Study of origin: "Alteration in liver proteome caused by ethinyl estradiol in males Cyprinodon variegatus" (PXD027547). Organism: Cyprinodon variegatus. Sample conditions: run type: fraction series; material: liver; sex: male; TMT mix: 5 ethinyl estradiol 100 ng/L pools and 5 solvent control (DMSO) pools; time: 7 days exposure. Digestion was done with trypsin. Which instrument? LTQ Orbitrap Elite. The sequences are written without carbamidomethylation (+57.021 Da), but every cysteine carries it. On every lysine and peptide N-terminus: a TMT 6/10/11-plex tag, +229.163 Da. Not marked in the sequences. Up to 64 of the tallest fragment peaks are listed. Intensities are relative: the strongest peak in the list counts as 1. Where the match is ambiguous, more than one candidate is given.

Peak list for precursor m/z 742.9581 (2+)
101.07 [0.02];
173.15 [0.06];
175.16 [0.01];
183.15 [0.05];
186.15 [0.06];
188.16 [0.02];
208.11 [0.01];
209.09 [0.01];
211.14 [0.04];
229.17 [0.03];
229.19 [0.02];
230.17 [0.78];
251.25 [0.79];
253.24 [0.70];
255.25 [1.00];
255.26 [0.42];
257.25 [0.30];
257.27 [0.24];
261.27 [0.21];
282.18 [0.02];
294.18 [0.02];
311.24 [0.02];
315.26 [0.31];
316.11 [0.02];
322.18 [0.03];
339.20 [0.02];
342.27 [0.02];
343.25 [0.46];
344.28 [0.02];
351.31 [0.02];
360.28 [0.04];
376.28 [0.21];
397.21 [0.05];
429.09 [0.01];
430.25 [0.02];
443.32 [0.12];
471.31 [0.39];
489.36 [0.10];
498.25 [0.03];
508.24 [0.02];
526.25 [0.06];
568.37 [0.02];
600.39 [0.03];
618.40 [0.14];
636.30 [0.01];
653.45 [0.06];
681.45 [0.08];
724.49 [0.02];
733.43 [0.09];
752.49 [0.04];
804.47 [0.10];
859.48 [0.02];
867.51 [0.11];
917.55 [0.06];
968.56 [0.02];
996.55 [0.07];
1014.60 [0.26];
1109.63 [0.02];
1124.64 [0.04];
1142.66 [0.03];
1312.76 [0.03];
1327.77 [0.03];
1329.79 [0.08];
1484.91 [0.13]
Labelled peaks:
y1 +K	376.28
y2 +I	489.36
y3 +E	618.40
y4 +D	733.43
y5 +A	804.47
y6 +L	917.55
y7 +P	1014.60
y8 +Q	1142.66
b1 +L	343.25
b2 +Q	471.31
b3 +P	568.37
b4 +L	681.45
b5 +A	752.49
b6 +D	867.51
b7 +E	996.55
b8 +I	1109.63
y3-H2O	600.39
y8-H2O	1124.64
a1	315.26
a2	443.32
a4	653.45
a5	724.49
a7	968.56
prec	1484.91
int PLA	282.18
int ADE	316.11
int QPL	339.20
int PLAD	397.21
int PLADE	526.25
imm. Q	101.07
whole tag	230.17
Match: LQPLADEIK 99%
Monoisotopic mass: 1483.9016 Da; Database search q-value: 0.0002